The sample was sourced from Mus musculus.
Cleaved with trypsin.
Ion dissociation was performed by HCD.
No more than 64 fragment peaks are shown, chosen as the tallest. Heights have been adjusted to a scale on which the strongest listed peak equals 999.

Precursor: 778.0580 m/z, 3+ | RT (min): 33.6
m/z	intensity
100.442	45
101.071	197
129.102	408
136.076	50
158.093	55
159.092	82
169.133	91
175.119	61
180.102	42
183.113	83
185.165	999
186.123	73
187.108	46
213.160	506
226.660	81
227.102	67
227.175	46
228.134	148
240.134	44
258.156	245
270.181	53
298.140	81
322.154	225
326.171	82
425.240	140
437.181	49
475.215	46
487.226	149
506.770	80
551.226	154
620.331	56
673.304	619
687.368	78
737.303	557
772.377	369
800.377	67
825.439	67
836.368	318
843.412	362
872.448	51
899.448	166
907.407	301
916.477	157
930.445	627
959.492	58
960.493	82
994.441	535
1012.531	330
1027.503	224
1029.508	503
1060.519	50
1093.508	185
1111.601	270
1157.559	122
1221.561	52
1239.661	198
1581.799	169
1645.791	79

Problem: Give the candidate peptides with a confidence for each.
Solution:
1. VLSDSGKPVEVQVSAVWNDM(+15.99)R | 0.99

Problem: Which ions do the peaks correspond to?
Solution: 175.119 -> y1, 322.154 -> y2, 437.181 -> y3, 551.226 -> y4, 737.303 -> y5, 836.368 -> y6, 907.407 -> y7, 994.441 -> y8, 1093.508 -> y9, 1221.561 -> y10, 1645.791 -> y14, 213.160 -> b2, 687.368 -> b7, 1012.531 -> b10, 506.770 -> b10++, 1111.601 -> b11, 1239.661 -> b12, 620.331 -> b12++, 158.093 -> y1-NH3, 258.156 -> y2-CH4SO, 487.226 -> y4-CH4SO, 673.304 -> y5-CH4SO, 843.412 -> y7-CH4SO, 930.445 -> y8-CH4SO, 1029.508 -> y9-CH4SO, 1581.799 -> y14-CH4SO, 185.165 -> a2, 772.377 -> prec-NH3+++, 186.123 -> int GK, 187.108 -> int VS, 228.134 -> int VQ, 326.171 -> int PVE, 425.240 -> int PVEV, 101.071 -> immonium Q, 159.092 -> immonium W

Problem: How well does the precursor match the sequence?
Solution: By calculation the m/z is 778.0582, which means an error of -0.3 ppm.